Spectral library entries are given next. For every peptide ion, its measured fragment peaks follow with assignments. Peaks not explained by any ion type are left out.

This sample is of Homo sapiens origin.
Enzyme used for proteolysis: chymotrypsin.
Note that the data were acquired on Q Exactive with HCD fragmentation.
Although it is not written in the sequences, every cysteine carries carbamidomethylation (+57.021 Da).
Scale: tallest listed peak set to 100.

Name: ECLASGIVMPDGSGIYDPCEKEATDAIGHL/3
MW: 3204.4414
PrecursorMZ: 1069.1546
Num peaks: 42
195.088 8 internal GH
258.143 8 internal EK
269.160 18 y2
272.070 24 b2-H2O
274.123 6 internal CL
290.080 33 b2
326.183 31 y3
329.181 7 internal KEA
345.159 8 internal CLA
357.213 9 internal SGIV
385.153 34 b3-H2O
403.164 28 b3
456.190 24 b4-H2O
474.202 12 b4
510.303 19 y5
527.249 8 internal PDGSGI
543.226 6 b5-H2O
561.232 6 b5
600.246 14 b6-H2O
618.257 11 b6
625.334 6 y6
703.345 8 a7
713.332 18 b7-H2O
720.844 15 y13^2
726.380 8 y7
731.343 16 b7
797.417 8 y8
812.400 13 b8-H2O
830.402 16 b8
1016.975 24 y19^2
1074.474 6 y20^2
1113.997 16 y21-H2O^2
1123.007 100 y21^2
1188.528 42 y22^2
1238.067 36 y23^2
1323.108 17 y25^2
1366.634 19 y26^2
1402.157 9 y27^2
1440.676 83 y13
1555.704 15 y14
1718.765 14 y15
2244.988 8 y21
Probability: 99%

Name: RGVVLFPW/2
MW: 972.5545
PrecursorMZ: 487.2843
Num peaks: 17
120.081 20 immonium F
159.091 4 immonium W
205.097 14 y1
217.134 2 internal FP-CO
245.128 1 internal FP
284.142 1 y2-H2O
302.150 100 y2
384.271 2 a4
395.239 1 b4-NH3
412.266 6 b4
449.218 3 y3
497.356 11 a5
508.324 2 b5-NH3
525.350 35 b5
644.423 70 a6
655.391 1 b6-NH3
672.418 85 b6
Probability: 99%

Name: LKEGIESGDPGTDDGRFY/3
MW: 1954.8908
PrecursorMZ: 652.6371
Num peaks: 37
120.081 6 immonium F
136.076 16 immonium Y
155.081 16 internal PG
182.081 12 y1
213.087 6 internal DP
217.082 8 internal ES
242.186 17 b2
256.129 10 internal PGT
260.087 10 internal SGD
282.145 5 internal EGI-H2O
300.155 7 internal EGI
329.150 6 y2
371.156 11 internal DPGT
371.228 9 b3
389.130 10 internal ESGD
428.249 9 b4
429.196 6 internal EGIE
456.694 7 y8-H2O^2
465.234 6 b9^2
486.184 8 internal PGTDD
505.222 100 y9-H2O^2
513.337 6 a5
514.227 91 y9^2
541.335 11 b5
542.271 51 y4
657.298 47 y5
670.375 12 b6
757.414 5 b7
772.325 62 y6
814.437 5 b8
873.372 34 y7
911.443 11 b9-H2O
912.380 18 y8-H2O
929.456 87 b9
1009.435 28 y9-H2O
1027.447 39 y9
1083.535 10 b11
Probability: 99%

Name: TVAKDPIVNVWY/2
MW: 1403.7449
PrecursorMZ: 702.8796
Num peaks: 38
136.076 5 immonium Y
159.092 100 immonium W
173.128 38 a2
182.081 4 y1
183.149 3 internal PI-CO
186.123 7 internal VN-CO
200.139 7 internal AK
201.123 26 b2
211.144 3 internal PI
214.118 13 internal VN
258.160 4 internal VW-CO
272.160 3 b3
286.155 7 internal VW
310.212 3 internal PIV
313.187 4 internal VNV
315.165 3 internal AKD
326.171 3 internal DPI
368.160 33 y2
400.198 4 internal NVW
412.746 5 b8^2
414.234 2 internal VAKD
424.255 5 internal PIVN
425.239 3 internal DPIV
461.255 5 b9-NH3^2
469.768 13 b9^2
515.282 16 b5
519.303 6 b10^2
523.325 9 internal PIVNV
612.340 6 b6
725.419 15 b7
824.487 21 b8
921.506 7 b9-NH3
938.530 34 b9
1009.602 3 a10
1019.589 3 b10-H2O
1020.573 8 b10-NH3
1037.598 40 b10
1204.636 4 y10
Probability: 99%